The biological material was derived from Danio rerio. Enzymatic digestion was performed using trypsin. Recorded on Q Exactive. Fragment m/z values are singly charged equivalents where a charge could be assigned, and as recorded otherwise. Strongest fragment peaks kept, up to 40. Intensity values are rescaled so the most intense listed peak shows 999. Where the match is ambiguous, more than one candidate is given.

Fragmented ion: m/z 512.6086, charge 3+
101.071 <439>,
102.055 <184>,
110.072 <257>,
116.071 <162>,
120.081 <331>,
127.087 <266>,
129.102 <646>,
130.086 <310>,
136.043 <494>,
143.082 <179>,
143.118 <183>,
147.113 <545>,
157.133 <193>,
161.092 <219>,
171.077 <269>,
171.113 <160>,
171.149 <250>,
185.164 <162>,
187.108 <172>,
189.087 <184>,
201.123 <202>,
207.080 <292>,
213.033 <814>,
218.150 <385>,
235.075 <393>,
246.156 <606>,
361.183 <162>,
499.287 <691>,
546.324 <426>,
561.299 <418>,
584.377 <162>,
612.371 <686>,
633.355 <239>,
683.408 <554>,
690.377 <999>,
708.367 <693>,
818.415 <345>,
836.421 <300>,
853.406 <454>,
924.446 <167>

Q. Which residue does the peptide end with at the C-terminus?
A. Lysine, symbol K.

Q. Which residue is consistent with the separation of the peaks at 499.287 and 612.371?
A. A difference of 113.084 is observed; it matches leucine or isoleucine (L/I), residue mass 113.084.

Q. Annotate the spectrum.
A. 147.113 -> y1 +K; 218.150 -> y2 +A; 546.324 -> y6; 633.355 -> y7 +S; 690.377 -> y8 +G; 853.406 -> y9 +M(diox); 924.446 -> y10 +A; 499.287 -> b5; 612.371 -> b6 +I; 683.408 -> b7 +A; 129.102 -> y1-18; 130.086 -> y1-17; 201.123 -> y2-17; 584.377 -> a6; 102.055 -> E immonium

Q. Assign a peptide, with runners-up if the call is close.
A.
* KAEIGIAM(diox)GSGTAVAK [90%]